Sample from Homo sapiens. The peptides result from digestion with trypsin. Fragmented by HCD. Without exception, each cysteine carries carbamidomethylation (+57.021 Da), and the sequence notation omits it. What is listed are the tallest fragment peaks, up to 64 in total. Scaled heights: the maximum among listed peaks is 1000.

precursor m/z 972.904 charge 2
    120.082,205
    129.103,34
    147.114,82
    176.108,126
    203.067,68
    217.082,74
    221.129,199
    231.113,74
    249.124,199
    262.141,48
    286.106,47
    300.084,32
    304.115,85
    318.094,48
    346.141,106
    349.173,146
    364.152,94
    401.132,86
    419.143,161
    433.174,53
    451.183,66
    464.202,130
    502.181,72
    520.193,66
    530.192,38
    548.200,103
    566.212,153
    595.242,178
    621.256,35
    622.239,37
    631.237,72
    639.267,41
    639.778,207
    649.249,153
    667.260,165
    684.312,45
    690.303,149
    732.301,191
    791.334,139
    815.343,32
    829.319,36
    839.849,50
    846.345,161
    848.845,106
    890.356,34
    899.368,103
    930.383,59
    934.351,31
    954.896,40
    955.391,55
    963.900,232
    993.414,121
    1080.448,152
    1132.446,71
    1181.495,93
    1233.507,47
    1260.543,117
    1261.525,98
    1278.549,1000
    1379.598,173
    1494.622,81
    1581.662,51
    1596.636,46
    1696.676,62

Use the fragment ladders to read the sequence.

Precursor record: m/z 972.904 | charge 2+ | neutral mass 1943.793 Da.

The y ladder begins at 19.018 (water plus a proton) and is read from the C-terminus:
y1 147.114: +128.096 = K
y2 262.141: +115.027 = D
y3 349.173: +87.032 = S
y4 464.202: +115.029 = D
y5 595.242: +131.040 = M
y6 732.301: +137.059 = H
y7 846.345: +114.044 = N
y8 993.414: +147.069 = F
y9 1080.448: +87.034 = S
y10 1181.495: +101.047 = T
y11 1278.549: +97.054 = P
y12 1379.598: +101.049 = T
y13 1494.622: +115.024 = D
y14 1581.662: +87.040 = S
y15 1696.676: +115.014 = maybe D
Last y -> MH+ (whole peptide): 248.12 = a mass that would fit F + T

With a proton (1.007) as the starting point, the b ladder from the N-terminus reads:
b2 249.124: +248.117 = a mass that would fit F + T
b3 364.152: +115.028 = maybe D
b4 451.183: +87.031 = S
b5 566.212: +115.029 = D
b6 667.260: +101.048 = T
b ion 1596.636: +929.376 = an unassigned stretch
Remaining mass between the last b ion and MH+ - H2O: 330.15 = an unassigned stretch

So far the sequence reads [248.117 Da][115.028 Da]SDTPTSFNHMDSDK, with masses in place of the unread parts.

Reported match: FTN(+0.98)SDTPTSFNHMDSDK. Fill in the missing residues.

Gap 248.117 -> FT (248.116)
Gap 115.028 -> N(+0.98) (115.027)
Peptide mass: 1943.784 Da (calculated).

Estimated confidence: 0.99
Peak labels: 120.08 (F immonium); 129.10 (y1-H2O); 147.11 (y1); 203.07 (int N(+0.98)S); 217.08 (int TN(+0.98)); 221.13 (a2); 231.11 (b2-H2O); 249.12 (b2); 262.14 (y2); 286.11 (int TN(+0.98)S-H2O); 300.08 (int N(+0.98)SD-H2O); 304.12 (int TN(+0.98)S); 318.09 (int N(+0.98)SD); 346.14 (b3-H2O); 349.17 (y3); 364.15 (b3); 419.14 (int TN(+0.98)SD); 433.17 (b4-H2O); 451.18 (b4); 464.20 (y4); 548.20 (b5-H2O); 566.21 (b5); 595.24 (y5); 639.27 (a6); 639.78 (y11 2+); 649.25 (b6-H2O); 667.26 (b6); 684.31 (int PTSFNH); 690.30 (y12 2+); 732.30 (y6); 791.33 (y14 2+); 829.32 (y7-NH3); 846.35 (y7); 848.85 (y15 2+); 890.36 (y16-H2O 2+); 899.37 (y16 2+); 963.90 (p-H2O 2+); 993.41 (y8); 1080.45 (y9); 1181.50 (y10); 1260.54 (y11-H2O); 1261.53 (y11-NH3); 1278.55 (y11); 1379.60 (y12); 1494.62 (y13); 1581.66 (y14); 1596.64 (b14); 1696.68 (y15)